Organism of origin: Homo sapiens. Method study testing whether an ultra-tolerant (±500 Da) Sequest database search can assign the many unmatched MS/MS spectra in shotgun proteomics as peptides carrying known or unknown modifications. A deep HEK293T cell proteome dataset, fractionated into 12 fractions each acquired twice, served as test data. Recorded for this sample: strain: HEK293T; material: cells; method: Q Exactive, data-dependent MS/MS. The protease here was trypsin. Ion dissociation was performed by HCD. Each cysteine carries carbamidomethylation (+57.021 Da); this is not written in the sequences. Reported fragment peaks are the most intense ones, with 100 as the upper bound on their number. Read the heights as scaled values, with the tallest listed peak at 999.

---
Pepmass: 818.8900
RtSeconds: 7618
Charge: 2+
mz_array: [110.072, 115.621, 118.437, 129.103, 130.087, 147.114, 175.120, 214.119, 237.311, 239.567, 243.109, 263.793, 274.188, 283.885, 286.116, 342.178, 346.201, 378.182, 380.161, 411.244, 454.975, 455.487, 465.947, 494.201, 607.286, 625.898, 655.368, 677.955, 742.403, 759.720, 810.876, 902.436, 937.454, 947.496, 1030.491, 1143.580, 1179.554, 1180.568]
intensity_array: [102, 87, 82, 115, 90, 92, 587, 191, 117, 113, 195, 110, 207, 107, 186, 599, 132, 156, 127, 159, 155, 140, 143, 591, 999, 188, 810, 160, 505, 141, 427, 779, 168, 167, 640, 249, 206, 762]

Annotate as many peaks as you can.
175.120 -> y(1) +R | 274.188 -> y(2) +V | 411.244 -> y(3) +H | 655.368 -> y(5) +PF | 742.403 -> y(6) +S | 902.436 -> y(7) +C | 1030.491 -> y(8) +Q | 1143.580 -> y(9) +L | 380.161 -> b(4) | 494.201 -> b(5) +N | 607.286 -> b(6) +L | 286.116 -> internal NGN | 110.072 -> imm H

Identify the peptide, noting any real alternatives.
(-17.03)-QPNGNLQCSPFHVR
Conf.: secure, 99%
Other possibilities: none close